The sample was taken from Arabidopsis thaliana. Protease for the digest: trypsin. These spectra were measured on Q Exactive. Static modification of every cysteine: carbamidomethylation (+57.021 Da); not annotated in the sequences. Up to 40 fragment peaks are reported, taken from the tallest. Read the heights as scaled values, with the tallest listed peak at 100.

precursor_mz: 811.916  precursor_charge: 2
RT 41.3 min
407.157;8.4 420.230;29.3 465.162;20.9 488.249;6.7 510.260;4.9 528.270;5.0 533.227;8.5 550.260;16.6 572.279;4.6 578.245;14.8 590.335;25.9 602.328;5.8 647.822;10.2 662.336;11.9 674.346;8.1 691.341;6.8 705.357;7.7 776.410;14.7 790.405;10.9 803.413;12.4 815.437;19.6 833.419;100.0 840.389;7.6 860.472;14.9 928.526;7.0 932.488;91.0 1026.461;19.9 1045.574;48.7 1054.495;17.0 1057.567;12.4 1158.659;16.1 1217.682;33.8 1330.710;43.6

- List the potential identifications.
  #1 YEGDLLVGADGIWSK: 0.90

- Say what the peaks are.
  420.230 -> y3 | 590.335 -> y5 | 705.357 -> y6 | 776.410 -> y7 | 833.419 -> y8 | 932.488 -> y9 | 1045.574 -> y10 | 1158.659 -> y11 | 1330.710 -> y13 | 465.162 -> b4 | 578.245 -> b5 | 691.341 -> b6 | 790.405 -> b7